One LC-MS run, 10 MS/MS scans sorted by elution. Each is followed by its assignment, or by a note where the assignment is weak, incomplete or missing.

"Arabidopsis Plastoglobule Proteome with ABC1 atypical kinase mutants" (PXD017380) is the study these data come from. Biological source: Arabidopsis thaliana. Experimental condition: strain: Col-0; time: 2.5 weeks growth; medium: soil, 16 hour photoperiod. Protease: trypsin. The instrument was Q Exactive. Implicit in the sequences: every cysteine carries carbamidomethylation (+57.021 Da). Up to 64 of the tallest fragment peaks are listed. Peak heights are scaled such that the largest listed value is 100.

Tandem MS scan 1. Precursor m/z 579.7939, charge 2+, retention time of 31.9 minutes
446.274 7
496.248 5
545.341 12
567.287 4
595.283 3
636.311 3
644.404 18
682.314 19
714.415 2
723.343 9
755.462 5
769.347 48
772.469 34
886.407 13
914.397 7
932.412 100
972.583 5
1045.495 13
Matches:
  LLYSS[Formyl]AFSSR (75%)
  LLYSSAFS[Formyl]SR (5%)
  LLYSSAFSS[Formyl]R (5%)
The fragments leave the site open.
Measured neutral mass: 1157.573 Da
Explained peaks for the first candidate:
* 496.248 = y4+
* 567.287 = y5+
* 682.314 = y6+
* 769.347 = y7+
* 932.412 = y8+
* 1045.495 = y9+
* 914.397 = y8-H2O+

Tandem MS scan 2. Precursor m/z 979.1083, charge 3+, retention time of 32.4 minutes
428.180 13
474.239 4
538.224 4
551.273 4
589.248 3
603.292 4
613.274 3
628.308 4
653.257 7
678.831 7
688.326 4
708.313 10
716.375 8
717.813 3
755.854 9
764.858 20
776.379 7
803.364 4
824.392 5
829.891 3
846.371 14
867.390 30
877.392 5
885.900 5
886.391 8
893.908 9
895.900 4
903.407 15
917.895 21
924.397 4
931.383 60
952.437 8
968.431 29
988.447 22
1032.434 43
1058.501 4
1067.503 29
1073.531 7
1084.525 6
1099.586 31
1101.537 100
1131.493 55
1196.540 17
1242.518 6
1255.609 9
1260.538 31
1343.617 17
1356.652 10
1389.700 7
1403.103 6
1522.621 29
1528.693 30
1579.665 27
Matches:
  LPDSFRPSSNPGTGDFEVTYVDDTM[Dioxidation]R (35%)
Measured neutral mass: 2934.303 Da
Explained peaks:
* 931.383 = y7+
* 1032.434 = y8+
* 1131.493 = y9+
* 1260.538 = y10+
* 1522.621 = y12+
* 1579.665 = y13+
* 917.895 = y16++
* 716.375 = b6+
* 1101.537 = b10+
* 551.273 = b10++
* 1255.609 = b12+
* 628.308 = b12++
* 1356.652 = b13+
* 678.831 = b13++
* 1528.693 = b15+
* 764.858 = b15++
* 952.437 = b18++
* 1242.518 = y10-H2O+
* 1403.103 = y25-NH3++
* 1084.525 = b10-NH3+
* 755.854 = b15-H2O++
* 829.891 = b16-NH3++
* 893.908 = b17-H2O++
* 428.180 = internal PGTGD
* 603.292 = internal PDSFR

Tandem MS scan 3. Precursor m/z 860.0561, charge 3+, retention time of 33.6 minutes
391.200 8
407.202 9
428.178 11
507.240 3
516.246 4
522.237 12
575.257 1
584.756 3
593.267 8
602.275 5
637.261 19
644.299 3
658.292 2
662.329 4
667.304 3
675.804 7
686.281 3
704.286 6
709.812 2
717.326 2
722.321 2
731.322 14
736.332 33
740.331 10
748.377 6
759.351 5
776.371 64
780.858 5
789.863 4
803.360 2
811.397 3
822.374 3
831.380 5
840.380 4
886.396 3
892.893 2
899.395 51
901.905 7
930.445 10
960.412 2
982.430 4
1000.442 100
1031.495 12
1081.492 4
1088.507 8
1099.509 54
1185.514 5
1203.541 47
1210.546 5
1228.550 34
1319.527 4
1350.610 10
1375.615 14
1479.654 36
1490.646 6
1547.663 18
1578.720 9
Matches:
  SFRPSSNPGTGDFEVTYVDDTMR (99%)
Precursor mass error: +0.9 ppm; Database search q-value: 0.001; Measured neutral mass: 2577.146 Da; Peptide ends: one end was not made by the enzyme
Explained peaks:
* 407.202 = y3+
* 522.237 = y4+
* 637.261 = y5+
* 736.332 = y6+
* 899.395 = y7+
* 1000.442 = y8+
* 1099.509 = y9+
* 1228.550 = y10+
* 1375.615 = y11+
* 1490.646 = y12+
* 1547.663 = y13+
* 901.905 = y16++
* 662.329 = b6+
* 776.371 = b7+
* 930.445 = b9+
* 1031.495 = b10+
* 516.246 = b10++
* 1088.507 = b11+
* 1203.541 = b12+
* 602.275 = b12++
* 1350.610 = b13+
* 675.804 = b13++
* 1479.654 = b14+
* 740.331 = b14++
* 1578.720 = b15+
* 789.863 = b15++
* 840.380 = b16++
* 982.430 = y8-H2O+
* 1081.492 = y9-H2O+
* 1210.546 = y10-H2O+
* 892.893 = y16-H2O++
* 759.351 = b7-NH3+
* 507.240 = b10-H2O++
* 593.267 = b12-H2O++
* 667.304 = b13-NH3++
* 731.322 = b14-H2O++
* 780.858 = b15-H2O++
* 831.380 = b16-H2O++
* 748.377 = a7+
* 428.178 = internal PGTGD

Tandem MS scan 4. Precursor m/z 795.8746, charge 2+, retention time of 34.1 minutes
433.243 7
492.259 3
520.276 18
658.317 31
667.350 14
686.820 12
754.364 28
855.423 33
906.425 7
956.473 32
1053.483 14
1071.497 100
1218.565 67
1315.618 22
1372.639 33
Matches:
  FAGPFS[Formyl]TTSFSTNAK (90%)
Precursor mass error: -1.0 ppm; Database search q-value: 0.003; Measured neutral mass: 1589.735 Da
Explained peaks:
* 433.243 = y4+
* 520.276 = y5+
* 667.350 = y6+
* 754.364 = y7+
* 855.423 = y8+
* 956.473 = y9+
* 1218.565 = y11+
* 1315.618 = y12+
* 658.317 = y12++
* 1372.639 = y13+
* 686.820 = y13++
* 1071.497 = b10+
* 1053.483 = b10-H2O+

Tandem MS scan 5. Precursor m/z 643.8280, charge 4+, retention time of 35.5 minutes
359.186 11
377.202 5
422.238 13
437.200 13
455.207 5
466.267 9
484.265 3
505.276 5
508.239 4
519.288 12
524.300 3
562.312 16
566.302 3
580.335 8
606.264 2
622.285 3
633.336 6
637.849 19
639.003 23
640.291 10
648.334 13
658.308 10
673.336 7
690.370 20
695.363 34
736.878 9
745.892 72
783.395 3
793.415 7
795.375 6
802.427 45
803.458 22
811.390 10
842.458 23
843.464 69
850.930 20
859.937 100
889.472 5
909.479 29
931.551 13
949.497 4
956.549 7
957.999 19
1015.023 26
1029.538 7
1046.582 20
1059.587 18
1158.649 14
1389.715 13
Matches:
  ELETAGGPVDLTDDLDKLQGKW[Oxidation]R (75%)
Measured neutral mass: 2571.283 Da
Explained peaks:
* 562.312 = y4+
* 690.370 = y5+
* 803.458 = y6+
* 931.551 = y7+
* 1046.582 = y8+
* 580.335 = y9++
* 637.849 = y10++
* 1389.715 = y11+
* 695.363 = y11++
* 745.892 = y12++
* 802.427 = y13++
* 859.937 = y14++
* 909.479 = y15++
* 957.999 = y16++
* 639.003 = y16+++
* 1015.023 = y18++
* 658.308 = b7+
* 359.186 = y2-H2O+
* 673.336 = y5-NH3+
* 1029.538 = y8-NH3+
* 736.878 = y12-H2O++
* 793.415 = y13-H2O++
* 850.930 = y14-H2O++
* 949.497 = y16-NH3++
* 640.291 = b7-H2O+

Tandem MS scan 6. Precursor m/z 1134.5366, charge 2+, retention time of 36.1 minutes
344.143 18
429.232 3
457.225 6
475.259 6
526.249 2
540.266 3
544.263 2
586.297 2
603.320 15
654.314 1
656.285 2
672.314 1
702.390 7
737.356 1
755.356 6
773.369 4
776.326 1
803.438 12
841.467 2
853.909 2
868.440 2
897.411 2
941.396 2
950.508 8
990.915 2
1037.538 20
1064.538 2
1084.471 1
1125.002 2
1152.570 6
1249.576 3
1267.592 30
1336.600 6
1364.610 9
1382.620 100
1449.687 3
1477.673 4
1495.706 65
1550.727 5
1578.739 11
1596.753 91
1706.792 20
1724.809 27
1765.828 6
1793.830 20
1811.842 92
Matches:
  VDEISQTIDS[Formyl]DSFTVQNSVR (90%)
Precursor mass error: +1.5 ppm; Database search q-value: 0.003; Measured neutral mass: 2267.059 Da
Explained peaks:
* 475.259 = y4+
* 603.320 = y5+
* 702.390 = y6+
* 803.438 = y7+
* 950.508 = y8+
* 1037.538 = y9+
* 1152.570 = y10+
* 1267.592 = y11+
* 1382.620 = y12+
* 1495.706 = y13+
* 1596.753 = y14+
* 1724.809 = y15+
* 1811.842 = y16+
* 344.143 = b3+
* 457.225 = b4+
* 544.263 = b5+
* 773.369 = b7+
* 586.297 = y5-NH3+
* 1249.576 = y11-H2O+
* 1364.610 = y12-H2O+
* 1578.739 = y14-H2O+
* 1706.792 = y15-H2O+
* 853.909 = y15-H2O++
* 897.411 = y16-H2O++
* 526.249 = b5-H2O+
* 654.314 = b6-H2O+
* 755.356 = b7-H2O+
* 868.440 = b8-H2O+
* 429.232 = a4+

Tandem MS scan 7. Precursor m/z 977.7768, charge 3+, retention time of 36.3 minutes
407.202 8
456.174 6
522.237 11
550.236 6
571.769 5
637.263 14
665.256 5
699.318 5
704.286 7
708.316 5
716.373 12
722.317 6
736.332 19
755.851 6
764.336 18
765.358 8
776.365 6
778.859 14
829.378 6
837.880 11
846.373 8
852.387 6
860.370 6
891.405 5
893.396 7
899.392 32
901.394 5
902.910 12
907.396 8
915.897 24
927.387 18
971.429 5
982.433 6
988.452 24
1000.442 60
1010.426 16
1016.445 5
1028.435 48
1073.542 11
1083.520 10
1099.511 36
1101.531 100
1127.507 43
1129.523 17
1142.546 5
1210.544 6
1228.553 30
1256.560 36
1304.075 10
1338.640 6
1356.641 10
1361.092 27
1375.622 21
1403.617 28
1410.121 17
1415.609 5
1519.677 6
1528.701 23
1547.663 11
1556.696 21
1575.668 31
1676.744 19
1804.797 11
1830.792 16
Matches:
  LPDSFRPSSNPGT[Formyl]GDFEVTYVDDTMR (45%)
  LPDSFRPSSNPGTGDFEVT[Formyl]YVDDTMR (10%)
The fragments leave the site open.
Measured neutral mass: 2930.309 Da
Explained peaks for the first candidate:
* 407.202 = y3+
* 522.237 = y4+
* 637.263 = y5+
* 736.332 = y6+
* 899.392 = y7+
* 1000.442 = y8+
* 1099.511 = y9+
* 1228.553 = y10+
* 1375.622 = y11+
* 1547.663 = y13+
* 1830.792 = y16+
* 915.897 = y16++
* 1016.445 = y18++
* 1361.092 = y24++
* 716.373 = b6+
* 1101.531 = b10+
* 1556.696 = b15+
* 778.859 = b15++
* 852.387 = b16++
* 982.433 = y8-H2O+
* 1210.544 = y10-H2O+
* 907.396 = y16-NH3++
* 1083.520 = b10-H2O+
* 1073.542 = a10+
* 1528.701 = a15+
* 456.174 = internal PGT[Formyl]GD

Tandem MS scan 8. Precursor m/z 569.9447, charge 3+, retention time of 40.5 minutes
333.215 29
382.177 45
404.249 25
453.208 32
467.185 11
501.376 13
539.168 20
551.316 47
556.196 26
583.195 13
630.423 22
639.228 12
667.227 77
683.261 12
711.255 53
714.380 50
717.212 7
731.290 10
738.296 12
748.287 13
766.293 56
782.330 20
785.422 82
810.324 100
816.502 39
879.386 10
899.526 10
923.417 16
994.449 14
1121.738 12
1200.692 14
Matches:
  GLGDTDQVLAYFAVSK and an aluminium ion in place of three protons (+23.958 Da), position not fixed by the fragments (90%)
Measured neutral mass: 1706.812 Da
Explained peaks:
* 333.215 = y3+
* 404.249 = y4+
* 551.316 = y5+
* 714.380 = y6+
* 785.422 = y7+
* 583.195 = b6+
* 711.255 = b7+
* 810.324 = b8+
* 923.417 = b9+
* 994.449 = b10+
* 683.261 = a7+
* 782.330 = a8+
* 382.177 = internal AYF

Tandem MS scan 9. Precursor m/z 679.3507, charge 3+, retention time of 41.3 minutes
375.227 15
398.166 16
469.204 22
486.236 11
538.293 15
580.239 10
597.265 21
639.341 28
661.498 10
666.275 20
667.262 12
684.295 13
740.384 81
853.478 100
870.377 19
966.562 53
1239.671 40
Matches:
  SLPADNAQSWLLTTYLDK (90%)
Precursor mass error: +2.0 ppm; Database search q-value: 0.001; Measured neutral mass: 2035.030 Da; Peptide ends: one end was not made by the enzyme
Explained peaks:
* 375.227 = y3+
* 538.293 = y4+
* 639.341 = y5+
* 740.384 = y6+
* 853.478 = y7+
* 966.562 = y8+
* 1239.671 = y10+
* 597.265 = internal PADNAQ

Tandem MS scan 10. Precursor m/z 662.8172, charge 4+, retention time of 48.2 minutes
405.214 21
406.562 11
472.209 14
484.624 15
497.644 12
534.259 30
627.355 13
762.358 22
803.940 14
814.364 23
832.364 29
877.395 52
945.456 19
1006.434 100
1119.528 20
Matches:
  TDTGEIGSALLAAEEAIEDVEETER (90%)
Precursor mass error: +1.8 ppm; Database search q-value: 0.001; Measured neutral mass: 2647.240 Da; Peptide ends: one end was not made by the enzyme
Explained peaks:
* 405.214 = y3+
* 534.259 = y4+
* 762.358 = y6+
* 877.395 = y7+
* 1006.434 = y8+
* 1119.528 = y9+
* 832.364 = b9+
* 945.456 = b10+
* 814.364 = b9-H2O+